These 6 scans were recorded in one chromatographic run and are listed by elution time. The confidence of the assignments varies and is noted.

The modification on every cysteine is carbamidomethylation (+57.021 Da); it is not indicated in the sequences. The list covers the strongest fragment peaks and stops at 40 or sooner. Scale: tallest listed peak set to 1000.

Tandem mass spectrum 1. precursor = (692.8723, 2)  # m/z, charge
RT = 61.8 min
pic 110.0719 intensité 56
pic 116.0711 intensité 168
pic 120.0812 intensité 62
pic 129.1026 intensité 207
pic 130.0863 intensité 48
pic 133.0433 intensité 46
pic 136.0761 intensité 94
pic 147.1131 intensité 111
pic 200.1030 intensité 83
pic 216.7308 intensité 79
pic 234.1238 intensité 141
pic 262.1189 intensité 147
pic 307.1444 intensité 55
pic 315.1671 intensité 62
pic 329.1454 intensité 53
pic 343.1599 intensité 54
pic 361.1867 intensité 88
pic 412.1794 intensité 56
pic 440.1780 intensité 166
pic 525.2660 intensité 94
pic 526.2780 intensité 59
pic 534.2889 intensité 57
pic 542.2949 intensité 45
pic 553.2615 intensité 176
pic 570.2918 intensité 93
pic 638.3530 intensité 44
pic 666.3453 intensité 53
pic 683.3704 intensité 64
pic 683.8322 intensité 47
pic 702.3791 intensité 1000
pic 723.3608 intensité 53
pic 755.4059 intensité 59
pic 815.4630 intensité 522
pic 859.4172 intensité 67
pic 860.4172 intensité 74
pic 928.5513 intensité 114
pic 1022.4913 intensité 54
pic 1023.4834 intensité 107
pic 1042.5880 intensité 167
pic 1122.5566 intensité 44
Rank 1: NDINLLKCGS[Dehydrated]IR
Assignment confidence: 0.35
Not ruled out: none found
Annotation:
pic 110.0719 intensité 56 <unassigned>
pic 116.0711 intensité 168 <unassigned>
pic 120.0812 intensité 62 <unassigned>
pic 129.1026 intensité 207 <unassigned>
pic 130.0863 intensité 48 <unassigned>
pic 133.0433 intensité 46 <imm(C(cam))>
pic 136.0761 intensité 94 <unassigned>
pic 147.1131 intensité 111 <unassigned>
pic 200.1030 intensité 83 <unassigned>
pic 216.7308 intensité 79 <unassigned>
pic 234.1238 intensité 141 <unassigned>
pic 262.1189 intensité 147 <unassigned>
pic 307.1444 intensité 55 <unassigned>
pic 315.1671 intensité 62 <a3>
pic 329.1454 intensité 53 <unassigned>
pic 343.1599 intensité 54 <b3>
pic 361.1867 intensité 88 <unassigned>
pic 412.1794 intensité 56 <unassigned>
pic 440.1780 intensité 166 <b4-NH3>
pic 525.2660 intensité 94 <unassigned>
pic 526.2780 intensité 59 <unassigned>
pic 534.2889 intensité 57 <unassigned>
pic 542.2949 intensité 45 <a5>
pic 553.2615 intensité 176 <b5-NH3>
pic 570.2918 intensité 93 <b5>
pic 638.3530 intensité 44 <unassigned>
pic 666.3453 intensité 53 <b6-NH3>
pic 683.3704 intensité 64 <b6>
pic 683.8322 intensité 47 <unassigned>
pic 702.3791 intensité 1000 <y6>
pic 723.3608 intensité 53 <unassigned>
pic 755.4059 intensité 59 <unassigned>
pic 815.4630 intensité 522 <y7>
pic 859.4172 intensité 67 <unassigned>
pic 860.4172 intensité 74 <unassigned>
pic 928.5513 intensité 114 <y8>
pic 1022.4913 intensité 54 <unassigned>
pic 1023.4834 intensité 107 <unassigned>
pic 1042.5880 intensité 167 <y9>
pic 1122.5566 intensité 44 <unassigned>

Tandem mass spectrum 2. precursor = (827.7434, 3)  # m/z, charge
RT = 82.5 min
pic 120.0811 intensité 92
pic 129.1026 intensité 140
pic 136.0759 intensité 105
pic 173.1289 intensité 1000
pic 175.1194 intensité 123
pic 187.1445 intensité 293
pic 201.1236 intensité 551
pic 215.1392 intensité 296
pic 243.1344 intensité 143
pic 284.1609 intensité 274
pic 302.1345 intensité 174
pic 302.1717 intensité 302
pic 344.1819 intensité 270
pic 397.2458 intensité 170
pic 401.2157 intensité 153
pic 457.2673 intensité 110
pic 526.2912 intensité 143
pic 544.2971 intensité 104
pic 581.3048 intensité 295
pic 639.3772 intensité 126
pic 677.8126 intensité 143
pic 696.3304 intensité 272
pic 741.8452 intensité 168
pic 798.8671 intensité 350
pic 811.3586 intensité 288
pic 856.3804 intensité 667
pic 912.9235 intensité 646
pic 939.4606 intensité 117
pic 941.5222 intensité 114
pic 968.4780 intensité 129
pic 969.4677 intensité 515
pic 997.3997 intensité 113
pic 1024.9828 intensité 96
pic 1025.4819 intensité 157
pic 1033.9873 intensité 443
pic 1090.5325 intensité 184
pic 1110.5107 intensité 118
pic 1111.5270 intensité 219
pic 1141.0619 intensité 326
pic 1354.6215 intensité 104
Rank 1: TVTLELLDNGAGADATKN[Deamidated]DGVYSR
Assignment confidence: 0.99
Not ruled out: none found
PTMs: deamidation on N18 | Elemental formula: C104H169N29O41 | Calculated mass: 2480.2031 Da | Precursor mass error: +2.1 ppm
Annotation:
pic 120.0811 intensité 92 <unassigned>
pic 129.1026 intensité 140 <unassigned>
pic 136.0759 intensité 105 <imm(Y)>
pic 173.1289 intensité 1000 <a2>
pic 175.1194 intensité 123 <y1>
pic 187.1445 intensité 293 <int TL-CO>
pic 201.1236 intensité 551 <b2>
pic 215.1392 intensité 296 <int TL>
pic 243.1344 intensité 143 <int LE>
pic 284.1609 intensité 274 <b3-H2O>
pic 302.1345 intensité 174 <unassigned>
pic 302.1717 intensité 302 <b3>
pic 344.1819 intensité 270 <int TLE>
pic 397.2458 intensité 170 <b4-H2O>
pic 401.2157 intensité 153 <unassigned>
pic 457.2673 intensité 110 <int TLEL>
pic 526.2912 intensité 143 <b5-H2O>
pic 544.2971 intensité 104 <b5>
pic 581.3048 intensité 295 <y5>
pic 639.3772 intensité 126 <b6-H2O>
pic 677.8126 intensité 143 <y13++>
pic 696.3304 intensité 272 <y6>
pic 741.8452 intensité 168 <y15++>
pic 798.8671 intensité 350 <y16++>
pic 811.3586 intensité 288 <y7>
pic 856.3804 intensité 667 <y17++>
pic 912.9235 intensité 646 <y18++>
pic 939.4606 intensité 117 <y8>
pic 941.5222 intensité 114 <unassigned>
pic 968.4780 intensité 129 <unassigned>
pic 969.4677 intensité 515 <y19++>
pic 997.3997 intensité 113 <unassigned>
pic 1024.9828 intensité 96 <y20-H2O++>
pic 1025.4819 intensité 157 <y20-NH3++>
pic 1033.9873 intensité 443 <y20++>
pic 1090.5325 intensité 184 <y21++>
pic 1110.5107 intensité 118 <unassigned>
pic 1111.5270 intensité 219 <unassigned>
pic 1141.0619 intensité 326 <y22++>
pic 1354.6215 intensité 104 <y13>

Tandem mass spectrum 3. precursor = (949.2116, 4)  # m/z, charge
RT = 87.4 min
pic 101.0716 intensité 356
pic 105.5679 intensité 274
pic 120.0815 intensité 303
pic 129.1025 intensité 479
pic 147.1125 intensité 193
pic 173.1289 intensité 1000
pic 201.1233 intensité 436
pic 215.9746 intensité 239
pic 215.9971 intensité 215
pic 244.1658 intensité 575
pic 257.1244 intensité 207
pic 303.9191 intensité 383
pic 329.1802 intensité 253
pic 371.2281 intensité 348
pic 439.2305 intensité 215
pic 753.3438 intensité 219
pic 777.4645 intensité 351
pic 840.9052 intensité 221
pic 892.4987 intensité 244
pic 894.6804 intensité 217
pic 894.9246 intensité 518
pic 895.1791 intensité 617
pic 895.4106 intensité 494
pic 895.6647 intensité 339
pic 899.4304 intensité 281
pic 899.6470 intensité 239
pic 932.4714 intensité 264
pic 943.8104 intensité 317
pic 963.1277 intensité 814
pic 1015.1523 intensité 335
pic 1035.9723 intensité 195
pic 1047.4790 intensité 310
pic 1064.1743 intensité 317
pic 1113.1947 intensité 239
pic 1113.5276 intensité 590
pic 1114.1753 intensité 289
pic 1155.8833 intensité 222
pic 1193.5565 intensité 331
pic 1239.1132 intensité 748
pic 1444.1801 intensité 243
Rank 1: TVQGAFFGVPVYKDHENCISGEDITHN[Deamidated]GIVYTPK
Assignment confidence: 0.45
Not ruled out: TVQGAFFGVPVYKDHEN[Deamidated]CISGEDITHNGIVYTPK 0.15
Annotation (best match):
pic 101.0716 intensité 356 <imm(Q)>
pic 105.5679 intensité 274 <unassigned>
pic 120.0815 intensité 303 <imm(F)>
pic 129.1025 intensité 479 <y1-H2O>
pic 147.1125 intensité 193 <y1>
pic 173.1289 intensité 1000 <a2>
pic 201.1233 intensité 436 <b2>
pic 215.9746 intensité 239 <unassigned>
pic 215.9971 intensité 215 <unassigned>
pic 244.1658 intensité 575 <y2>
pic 257.1244 intensité 207 <int QGA>
pic 303.9191 intensité 383 <unassigned>
pic 329.1802 intensité 253 <b3>
pic 371.2281 intensité 348 <unassigned>
pic 439.2305 intensité 215 <b5-H2O>
pic 753.3438 intensité 219 <unassigned>
pic 777.4645 intensité 351 <unassigned>
pic 840.9052 intensité 221 <unassigned>
pic 892.4987 intensité 244 <unassigned>
pic 894.6804 intensité 217 <unassigned>
pic 894.9246 intensité 518 <unassigned>
pic 895.1791 intensité 617 <unassigned>
pic 895.4106 intensité 494 <unassigned>
pic 895.6647 intensité 339 <unassigned>
pic 899.4304 intensité 281 <unassigned>
pic 899.6470 intensité 239 <unassigned>
pic 932.4714 intensité 264 <unassigned>
pic 943.8104 intensité 317 <unassigned>
pic 963.1277 intensité 814 <y25+++>
pic 1015.1523 intensité 335 <y27+++>
pic 1035.9723 intensité 195 <unassigned>
pic 1047.4790 intensité 310 <unassigned>
pic 1064.1743 intensité 317 <y28+++>
pic 1113.1947 intensité 239 <y29+++>
pic 1113.5276 intensité 590 <y29+++ isotope>
pic 1114.1753 intensité 289 <unassigned>
pic 1155.8833 intensité 222 <y31+++>
pic 1193.5565 intensité 331 <unassigned>
pic 1239.1132 intensité 748 <unassigned>
pic 1444.1801 intensité 243 <y25++>

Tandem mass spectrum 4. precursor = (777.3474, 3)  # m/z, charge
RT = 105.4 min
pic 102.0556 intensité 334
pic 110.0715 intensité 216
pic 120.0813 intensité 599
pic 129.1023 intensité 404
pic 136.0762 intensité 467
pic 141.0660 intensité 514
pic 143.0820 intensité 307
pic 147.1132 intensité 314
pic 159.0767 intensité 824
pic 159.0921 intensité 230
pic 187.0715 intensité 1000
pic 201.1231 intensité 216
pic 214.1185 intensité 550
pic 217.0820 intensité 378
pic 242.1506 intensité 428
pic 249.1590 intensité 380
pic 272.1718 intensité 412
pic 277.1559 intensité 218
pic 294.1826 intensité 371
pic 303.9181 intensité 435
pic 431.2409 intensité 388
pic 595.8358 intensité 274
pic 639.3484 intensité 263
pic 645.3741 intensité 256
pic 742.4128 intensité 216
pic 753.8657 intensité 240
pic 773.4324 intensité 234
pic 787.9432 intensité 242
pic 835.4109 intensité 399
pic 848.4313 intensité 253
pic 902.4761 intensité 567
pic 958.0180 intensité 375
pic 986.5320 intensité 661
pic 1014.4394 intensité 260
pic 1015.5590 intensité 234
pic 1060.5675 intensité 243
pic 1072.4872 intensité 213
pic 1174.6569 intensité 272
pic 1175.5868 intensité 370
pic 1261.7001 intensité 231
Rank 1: GETDEEYLW[Dioxidation]CIEQTLHFK
Assignment confidence: 0.85
Not ruled out: none found
PTMs: dioxidation on W9 | Elemental formula: C103H148N24O36S | Calculated mass: 2329.0209 Da | Precursor mass error: -0.2 ppm
Annotation:
pic 102.0556 intensité 334 <imm(E)>
pic 110.0715 intensité 216 <imm(H)>
pic 120.0813 intensité 599 <imm(F)>
pic 129.1023 intensité 404 <y1-H2O>
pic 136.0762 intensité 467 <imm(Y)>
pic 141.0660 intensité 514 <unassigned>
pic 143.0820 intensité 307 <unassigned>
pic 147.1132 intensité 314 <y1>
pic 159.0767 intensité 824 <a2>
pic 159.0921 intensité 230 <imm(W)>
pic 187.0715 intensité 1000 <b2>
pic 201.1231 intensité 216 <unassigned>
pic 214.1185 intensité 550 <unassigned>
pic 217.0820 intensité 378 <int TD>
pic 242.1506 intensité 428 <unassigned>
pic 249.1590 intensité 380 <unassigned>
pic 272.1718 intensité 412 <unassigned>
pic 277.1559 intensité 218 <y2-NH3>
pic 294.1826 intensité 371 <y2>
pic 303.9181 intensité 435 <unassigned>
pic 431.2409 intensité 388 <y3>
pic 595.8358 intensité 274 <unassigned>
pic 639.3484 intensité 263 <unassigned>
pic 645.3741 intensité 256 <y5>
pic 742.4128 intensité 216 <unassigned>
pic 753.8657 intensité 240 <unassigned>
pic 773.4324 intensité 234 <y6>
pic 787.9432 intensité 242 <unassigned>
pic 835.4109 intensité 399 <y12++>
pic 848.4313 intensité 253 <unassigned>
pic 902.4761 intensité 567 <y7>
pic 958.0180 intensité 375 <unassigned>
pic 986.5320 intensité 661 <unassigned>
pic 1014.4394 intensité 260 <unassigned>
pic 1015.5590 intensité 234 <y8>
pic 1060.5675 intensité 243 <unassigned>
pic 1072.4872 intensité 213 <y16++>
pic 1174.6569 intensité 272 <unassigned>
pic 1175.5868 intensité 370 <y9>
pic 1261.7001 intensité 231 <unassigned>

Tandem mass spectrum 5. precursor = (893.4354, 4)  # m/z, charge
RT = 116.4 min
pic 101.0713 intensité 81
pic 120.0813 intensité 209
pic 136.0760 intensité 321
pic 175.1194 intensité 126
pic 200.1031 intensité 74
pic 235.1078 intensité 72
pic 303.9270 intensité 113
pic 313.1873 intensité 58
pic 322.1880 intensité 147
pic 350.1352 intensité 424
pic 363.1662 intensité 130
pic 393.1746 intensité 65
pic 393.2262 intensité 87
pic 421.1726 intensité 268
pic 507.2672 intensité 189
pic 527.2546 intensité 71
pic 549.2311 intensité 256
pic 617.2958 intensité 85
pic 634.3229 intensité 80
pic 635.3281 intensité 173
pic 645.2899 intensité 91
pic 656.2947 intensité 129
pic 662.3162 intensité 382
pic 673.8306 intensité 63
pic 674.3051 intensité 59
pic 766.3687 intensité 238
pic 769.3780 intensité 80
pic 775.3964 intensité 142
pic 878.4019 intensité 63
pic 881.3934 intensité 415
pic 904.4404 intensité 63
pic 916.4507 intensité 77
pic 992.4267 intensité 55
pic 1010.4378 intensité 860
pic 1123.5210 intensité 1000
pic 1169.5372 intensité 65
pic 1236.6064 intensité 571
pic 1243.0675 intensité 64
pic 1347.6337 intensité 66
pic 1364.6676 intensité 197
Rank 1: VGQGCATPLSLFCDDGDVKFVLDSAFLEGGHEK picked at isotope +2
Assignment confidence: 0.60
Not ruled out: none found
Annotation:
pic 101.0713 intensité 81 <imm(Q)>
pic 120.0813 intensité 209 <imm(F)>
pic 136.0760 intensité 321 <unassigned>
pic 175.1194 intensité 126 <unassigned>
pic 200.1031 intensité 74 <unassigned>
pic 235.1078 intensité 72 <unassigned>
pic 303.9270 intensité 113 <unassigned>
pic 313.1873 intensité 58 <unassigned>
pic 322.1880 intensité 147 <unassigned>
pic 350.1352 intensité 424 <unassigned>
pic 363.1662 intensité 130 <unassigned>
pic 393.1746 intensité 65 <unassigned>
pic 393.2262 intensité 87 <unassigned>
pic 421.1726 intensité 268 <unassigned>
pic 507.2672 intensité 189 <unassigned>
pic 527.2546 intensité 71 <y5>
pic 549.2311 intensité 256 <unassigned>
pic 617.2958 intensité 85 <unassigned>
pic 634.3229 intensité 80 <unassigned>
pic 635.3281 intensité 173 <unassigned>
pic 645.2899 intensité 91 <unassigned>
pic 656.2947 intensité 129 <y6>
pic 662.3162 intensité 382 <unassigned>
pic 673.8306 intensité 63 <unassigned>
pic 674.3051 intensité 59 <b7>
pic 766.3687 intensité 238 <y14-NH3++>
pic 769.3780 intensité 80 <y7>
pic 775.3964 intensité 142 <unassigned>
pic 878.4019 intensité 63 <unassigned>
pic 881.3934 intensité 415 <unassigned>
pic 904.4404 intensité 63 <unassigned>
pic 916.4507 intensité 77 <y8>
pic 992.4267 intensité 55 <unassigned>
pic 1010.4378 intensité 860 <unassigned>
pic 1123.5210 intensité 1000 <unassigned>
pic 1169.5372 intensité 65 <y21++>
pic 1236.6064 intensité 571 <unassigned>
pic 1243.0675 intensité 64 <y22++>
pic 1347.6337 intensité 66 <unassigned>
pic 1364.6676 intensité 197 <unassigned>

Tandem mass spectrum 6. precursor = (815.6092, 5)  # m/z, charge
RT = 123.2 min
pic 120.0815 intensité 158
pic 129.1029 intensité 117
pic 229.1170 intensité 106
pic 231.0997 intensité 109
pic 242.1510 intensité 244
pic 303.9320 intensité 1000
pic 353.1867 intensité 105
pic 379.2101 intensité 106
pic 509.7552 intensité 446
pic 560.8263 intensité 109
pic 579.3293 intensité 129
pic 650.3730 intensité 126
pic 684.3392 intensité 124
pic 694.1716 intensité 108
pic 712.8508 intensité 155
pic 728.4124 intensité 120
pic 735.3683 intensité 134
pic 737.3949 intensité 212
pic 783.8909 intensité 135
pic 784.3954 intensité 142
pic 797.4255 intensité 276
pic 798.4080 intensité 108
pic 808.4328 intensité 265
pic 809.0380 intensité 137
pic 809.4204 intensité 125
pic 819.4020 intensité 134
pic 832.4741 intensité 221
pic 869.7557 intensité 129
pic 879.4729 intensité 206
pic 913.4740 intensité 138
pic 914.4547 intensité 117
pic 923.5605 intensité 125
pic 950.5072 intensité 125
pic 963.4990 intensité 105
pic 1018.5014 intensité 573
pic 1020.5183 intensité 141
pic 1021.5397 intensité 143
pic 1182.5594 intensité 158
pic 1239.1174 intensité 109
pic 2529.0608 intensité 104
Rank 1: LQEKLPTLQSVETELCYN[Deamidated]VHWAAETLPWAEEMKK picked at isotope +1
Assignment confidence: 0.40
Not ruled out: LQEKLPTLQSVETELCYNVHWAAETLPWAEEMKK picked at isotope +2 0.15
Annotation (best match):
pic 120.0815 intensité 158 <unassigned>
pic 129.1029 intensité 117 <y1-H2O>
pic 229.1170 intensité 106 <unassigned>
pic 231.0997 intensité 109 <unassigned>
pic 242.1510 intensité 244 <b2>
pic 303.9320 intensité 1000 <unassigned>
pic 353.1867 intensité 105 <b3-H2O>
pic 379.2101 intensité 106 <unassigned>
pic 509.7552 intensité 446 <y8++>
pic 560.8263 intensité 109 <b10-H2O++>
pic 579.3293 intensité 129 <unassigned>
pic 650.3730 intensité 126 <unassigned>
pic 684.3392 intensité 124 <unassigned>
pic 694.1716 intensité 108 <unassigned>
pic 712.8508 intensité 155 <unassigned>
pic 728.4124 intensité 120 <unassigned>
pic 735.3683 intensité 134 <y6>
pic 737.3949 intensité 212 <unassigned>
pic 783.8909 intensité 135 <unassigned>
pic 784.3954 intensité 142 <unassigned>
pic 797.4255 intensité 276 <unassigned>
pic 798.4080 intensité 108 <unassigned>
pic 808.4328 intensité 265 <unassigned>
pic 809.0380 intensité 137 <unassigned>
pic 809.4204 intensité 125 <unassigned>
pic 819.4020 intensité 134 <unassigned>
pic 832.4741 intensité 221 <unassigned>
pic 869.7557 intensité 129 <unassigned>
pic 879.4729 intensité 206 <unassigned>
pic 913.4740 intensité 138 <unassigned>
pic 914.4547 intensité 117 <unassigned>
pic 923.5605 intensité 125 <b8>
pic 950.5072 intensité 125 <unassigned>
pic 963.4990 intensité 105 <y16++>
pic 1018.5014 intensité 573 <y8>
pic 1020.5183 intensité 141 <unassigned>
pic 1021.5397 intensité 143 <unassigned>
pic 1182.5594 intensité 158 <y19++>
pic 1239.1174 intensité 109 <unassigned>
pic 2529.0608 intensité 104 <unassigned>

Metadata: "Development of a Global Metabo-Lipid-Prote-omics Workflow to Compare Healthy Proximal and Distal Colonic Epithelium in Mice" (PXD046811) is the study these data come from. Sample: Mus musculus. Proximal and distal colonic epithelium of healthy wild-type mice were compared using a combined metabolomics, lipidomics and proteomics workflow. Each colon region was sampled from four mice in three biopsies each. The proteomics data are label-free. Recorded for this sample: genotype: wild type; health: healthy. Digestion was done with trypsin. Setup: Q Exactive HF-X, HCD.